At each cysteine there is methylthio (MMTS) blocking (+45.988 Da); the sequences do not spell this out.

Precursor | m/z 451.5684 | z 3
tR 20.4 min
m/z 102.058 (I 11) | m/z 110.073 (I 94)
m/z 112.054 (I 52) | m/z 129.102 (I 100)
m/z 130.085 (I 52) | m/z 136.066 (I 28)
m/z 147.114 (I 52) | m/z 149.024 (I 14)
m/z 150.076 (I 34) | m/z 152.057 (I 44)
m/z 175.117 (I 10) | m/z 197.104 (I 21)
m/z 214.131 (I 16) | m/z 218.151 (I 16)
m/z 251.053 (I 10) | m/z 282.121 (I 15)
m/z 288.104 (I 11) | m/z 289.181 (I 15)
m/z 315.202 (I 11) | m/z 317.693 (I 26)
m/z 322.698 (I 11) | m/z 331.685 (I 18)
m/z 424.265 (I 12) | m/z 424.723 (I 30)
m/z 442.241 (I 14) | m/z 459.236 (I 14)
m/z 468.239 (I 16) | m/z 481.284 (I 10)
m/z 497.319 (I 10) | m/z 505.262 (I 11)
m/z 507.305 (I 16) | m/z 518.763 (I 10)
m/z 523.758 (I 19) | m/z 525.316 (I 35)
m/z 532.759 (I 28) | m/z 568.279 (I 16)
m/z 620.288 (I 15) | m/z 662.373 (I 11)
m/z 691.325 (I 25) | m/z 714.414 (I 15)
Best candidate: GRPLTHADSEAAK
Estimated confidence: 0.99
Mods: none
Monoisotopic mass: 1351.6844 Da
Precursor mass error: -0.8 ppm
Intensity explained: 63%
Cleavages seen: 10 of 12
Measured neutral mass: 1351.683 Da
Stretches of unproven order: G1-R2, P3-L4
Fragment assignments:
147.114: y(1) +K
218.151: y(2) +A
505.262: y(5) +SEA
620.288: y(6) +D
691.325: y(7) +A
214.131: b(2) +GR
424.265: b(4) +PL
525.316: b(5) +T
662.373: b(6) +H
424.723: b(8)^2+ +AD
468.239: b(9)^2+ +S
532.759: b(10)^2+ +E
568.279: b(11)^2+ +A
129.102: y(1)-H2O
130.085: y(1)-NH3
197.104: b(2)-NH3
507.305: b(5)-H2O
459.236: b(9)-H2O^2+
523.758: b(10)-H2O^2+
497.319: a(5)
110.073: H immonium

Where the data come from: Biological source: Solanum tuberosum. The study compares tuber proteomes of potato cultivars and diploid Solanum hybrid clones that are highly resistant or susceptible to the soft-rot bacterium Dickeya solani. Tubers were wounded and inoculated with bacteria, mock-inoculated with water, or left intact, and sampled 8 hours later for label-free proteomics. Digested with trypsin. Mass spectrometer: Q Exactive.